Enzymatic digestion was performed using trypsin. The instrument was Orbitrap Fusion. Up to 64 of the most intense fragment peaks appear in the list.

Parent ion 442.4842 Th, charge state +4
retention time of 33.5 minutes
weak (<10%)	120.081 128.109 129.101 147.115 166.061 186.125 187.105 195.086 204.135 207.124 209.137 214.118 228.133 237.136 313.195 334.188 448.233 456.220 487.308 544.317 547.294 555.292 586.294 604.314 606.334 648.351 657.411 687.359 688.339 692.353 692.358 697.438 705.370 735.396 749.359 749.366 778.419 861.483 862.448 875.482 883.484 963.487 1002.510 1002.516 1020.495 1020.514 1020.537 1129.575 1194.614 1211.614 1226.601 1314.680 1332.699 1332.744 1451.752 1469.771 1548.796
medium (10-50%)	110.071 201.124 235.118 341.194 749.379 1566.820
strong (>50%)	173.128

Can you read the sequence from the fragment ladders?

Given a precursor m/z of 442.4842 and a charge of 4+, the neutral mass equals 1765.908 Da.

The y ladder begins at 19.018 (water plus a proton) and is read from the C-terminus:
y1 147.115: +128.097 = K
y2 204.135: +57.020 = G
y3 341.194: +137.059 = H
y4 456.220: +115.026 = D
y5 555.292: +99.072 = V
y6 692.353: +137.061 = H
y7 749.366: +57.013 = G
y8 862.448: +113.082 = L/I
y9 963.487: +101.039 = T
y10 1020.514: +57.027 = G
y ion 1332.699: +312.185 = possibly R + R
y ion 1469.771: +137.072 = H
y ion 1566.820: +97.049 = P
Spacing between the final y ion and MH+: 200.09 = a gap that could be A + E

The b series goes from the N-terminus, and its starting value is a proton (1.007):
b2 201.124: +200.117 = a gap that could be L/I + S, or T + V
b ion 648.351: +447.227 = a gap, left open

Across the two ladders, b 648.351 to the complement of y 1332.699: 213.13 = a gap that could be G + R, or N + V
Across the two ladders, b 648.351 to the complement of y 1020.514: 99.06 = V

These singly charged ions give only part of the sequence: {200.117}PH{213.13}VGTLGHVDHGK. Any L could be I.

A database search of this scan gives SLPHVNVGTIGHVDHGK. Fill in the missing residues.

200.117: SL, 200.116 by calculation
213.13: VN, 213.111 by calculation
Its calculated mass is 1765.922 Da, and the precursor gives 1765.908.

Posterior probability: 0.99
Assigned peaks:
a2: 173.128
int. PH: 235.118
y15: 1566.820
b2: 201.124
imm(H): 110.071
y3: 341.194
y14: 1469.771
y13: 1332.699
y5: 555.292
b14-NH3 2+: 705.370
y15-H2O: 1548.796
y14-H2O: 1451.752
int. PHVN: 448.233
int. PH-CO: 207.124
y4: 456.220
y2: 204.135
y1: 147.115
int. HV: 237.136
int. PHV: 334.188
y13-H2O: 1314.680
y10: 1020.514
y14 2+: 735.396
b12-H2O: 1194.614
y2-NH3: 187.105
y7: 749.366
y10-H2O: 1002.510
y6: 692.353
y9: 963.487
b6: 648.351
y2-H2O: 186.125
int. GH: 195.086
y8: 862.448
int. VN: 214.118